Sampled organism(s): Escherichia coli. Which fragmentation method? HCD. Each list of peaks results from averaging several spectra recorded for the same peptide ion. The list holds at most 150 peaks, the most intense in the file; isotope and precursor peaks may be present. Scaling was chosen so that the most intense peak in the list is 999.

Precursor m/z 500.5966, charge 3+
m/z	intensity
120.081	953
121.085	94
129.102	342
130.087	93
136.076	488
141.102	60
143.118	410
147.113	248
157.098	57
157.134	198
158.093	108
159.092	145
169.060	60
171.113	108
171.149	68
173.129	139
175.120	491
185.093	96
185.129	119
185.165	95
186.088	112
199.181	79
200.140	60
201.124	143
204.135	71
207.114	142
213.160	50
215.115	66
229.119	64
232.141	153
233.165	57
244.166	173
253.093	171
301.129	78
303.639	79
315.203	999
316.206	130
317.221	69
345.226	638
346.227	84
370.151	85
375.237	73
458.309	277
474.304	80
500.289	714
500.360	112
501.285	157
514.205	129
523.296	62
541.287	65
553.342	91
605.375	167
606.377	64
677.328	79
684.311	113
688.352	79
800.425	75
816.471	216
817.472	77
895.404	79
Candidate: GLFNHDPNFILGR
Confidence: 99%
Modified residues: none; Bonds covered: 7 of 12; Stretches of unproven order: G1-L2, F3-D6, P7-N8
Annotation: 120.081 -> imm F, 121.085 -> imm F iso1, 143.118 -> a2, 158.093 -> y1-NH3, 171.113 -> b2, 175.120 -> y1, 215.115 -> y2-NH3, 232.141 -> y2, 253.093 -> int HD, 345.226 -> y3, 346.227 -> y3 iso1, 458.309 -> y4, 514.205 -> int FNHD, 605.375 -> y5, 606.377 -> y5 iso1, 684.311 -> b6, 816.471 -> y7, 817.472 -> y7 iso1, 895.404 -> b8